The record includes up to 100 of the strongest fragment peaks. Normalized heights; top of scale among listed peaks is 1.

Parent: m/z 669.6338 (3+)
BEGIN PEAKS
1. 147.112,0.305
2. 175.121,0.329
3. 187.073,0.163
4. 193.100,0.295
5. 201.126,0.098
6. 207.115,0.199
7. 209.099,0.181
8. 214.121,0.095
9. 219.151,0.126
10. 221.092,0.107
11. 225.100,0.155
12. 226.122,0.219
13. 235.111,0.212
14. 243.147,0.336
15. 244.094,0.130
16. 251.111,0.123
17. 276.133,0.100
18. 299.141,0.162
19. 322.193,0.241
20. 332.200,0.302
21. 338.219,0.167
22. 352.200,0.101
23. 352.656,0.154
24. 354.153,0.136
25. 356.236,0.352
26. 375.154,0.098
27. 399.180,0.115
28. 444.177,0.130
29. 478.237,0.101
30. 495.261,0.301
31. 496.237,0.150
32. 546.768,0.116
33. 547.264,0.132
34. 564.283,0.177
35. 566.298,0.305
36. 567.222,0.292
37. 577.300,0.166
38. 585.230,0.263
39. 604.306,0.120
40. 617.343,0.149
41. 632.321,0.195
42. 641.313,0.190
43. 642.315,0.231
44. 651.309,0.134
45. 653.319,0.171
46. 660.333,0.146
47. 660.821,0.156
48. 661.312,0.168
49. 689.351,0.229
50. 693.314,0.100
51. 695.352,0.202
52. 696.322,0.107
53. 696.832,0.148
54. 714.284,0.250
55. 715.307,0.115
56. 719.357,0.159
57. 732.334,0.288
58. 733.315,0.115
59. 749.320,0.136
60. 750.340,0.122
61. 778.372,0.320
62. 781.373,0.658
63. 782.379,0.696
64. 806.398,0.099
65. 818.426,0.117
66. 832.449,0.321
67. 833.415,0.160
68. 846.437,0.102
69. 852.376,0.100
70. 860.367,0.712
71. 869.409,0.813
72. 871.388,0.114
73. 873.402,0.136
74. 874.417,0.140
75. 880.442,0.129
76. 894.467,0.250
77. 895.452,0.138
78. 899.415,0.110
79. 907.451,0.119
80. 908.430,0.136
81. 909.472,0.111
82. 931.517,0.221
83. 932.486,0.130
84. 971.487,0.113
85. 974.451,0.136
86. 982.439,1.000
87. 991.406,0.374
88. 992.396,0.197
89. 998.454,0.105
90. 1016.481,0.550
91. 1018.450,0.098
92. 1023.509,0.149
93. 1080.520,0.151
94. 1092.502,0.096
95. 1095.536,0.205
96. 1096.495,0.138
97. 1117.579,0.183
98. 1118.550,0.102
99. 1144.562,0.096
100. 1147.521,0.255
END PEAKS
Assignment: SHEGSSFQMFSSEAYGQK
Estimated confidence: 99%
Elemental formula: C86H123N23O31S | Theoretical neutral mass: 2005.8476 Da | Precursor mass error: +15.9 ppm | Backbone bonds with an ion: 11 of 17 | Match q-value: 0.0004 | Organism: Homo sapiens
Assigned peaks:
147.112: y1
332.200: y3
495.261: y4
566.298: y5
695.352: y6
782.379: y7
869.409: y8
1016.481: y9
1147.521: y10
225.100: b2
585.230: b6
860.367: b8
991.406: b9
478.237: y4-NH3
852.376: y8-NH3
998.454: y9-H2O
567.222: b6-H2O
714.284: b7-H2O
375.154: int(SSEA)

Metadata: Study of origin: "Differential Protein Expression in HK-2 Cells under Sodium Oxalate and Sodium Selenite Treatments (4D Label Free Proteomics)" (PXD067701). Sample from Homo sapiens. Sample conditions: strain: HK-2; material: cells. The protease here was trypsin. The measurements used Q Exactive as the mass spectrometer and HCD for fragmentation.